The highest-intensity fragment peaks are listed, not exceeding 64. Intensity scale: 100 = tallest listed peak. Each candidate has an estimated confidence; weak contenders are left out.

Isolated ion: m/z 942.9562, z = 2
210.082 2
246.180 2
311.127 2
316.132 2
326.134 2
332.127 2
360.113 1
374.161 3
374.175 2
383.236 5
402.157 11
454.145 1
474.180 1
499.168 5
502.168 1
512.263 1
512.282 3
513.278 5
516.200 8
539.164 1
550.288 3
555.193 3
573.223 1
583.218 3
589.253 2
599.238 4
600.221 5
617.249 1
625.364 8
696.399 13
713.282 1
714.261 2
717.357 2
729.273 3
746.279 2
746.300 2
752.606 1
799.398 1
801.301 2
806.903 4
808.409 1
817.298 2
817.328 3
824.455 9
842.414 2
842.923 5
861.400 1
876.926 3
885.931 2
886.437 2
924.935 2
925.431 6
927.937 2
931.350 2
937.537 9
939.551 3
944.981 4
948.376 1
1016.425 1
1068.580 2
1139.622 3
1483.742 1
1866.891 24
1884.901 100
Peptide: NSAENTEAMLQAIEHVK
Est. probability: 99%
Also possible: none found
Modifications: none; Molecular formula: C78H129N23O29S; Precursor mass error: -3.6 ppm; Share of listed intensity explained: 70%; Bond coverage: 15 of 16; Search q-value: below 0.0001; Order taken from the database: V16-K17
Identified fragments: 246.180 y2+; 332.127 EAM internal; 383.236 y3+; 402.157 b4+; 474.180 ENTE internal; 499.168 b5-NH3+; 512.282 y4+; 516.200 b5+; 589.253 a6+; 599.238 b6-H2O+; 600.221 b6-NH3+; 617.249 b6+; 625.364 y5+; 696.399 y6+; 729.273 b7-NH3+; 746.300 b7+; 806.903 y14++; 817.328 b8+; 824.455 y7+; 842.414 y15++; 861.400 b16-NH3++; 876.926 y16-H2O++; 885.931 y16++; 886.437 y16++ 13C; 931.350 b9-NH3+; 937.537 y8+; 948.376 b9+; 1068.580 y9+; 1139.622 y10+; 1483.742 y13+; 1884.901 p+

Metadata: Digestion enzyme: trypsin.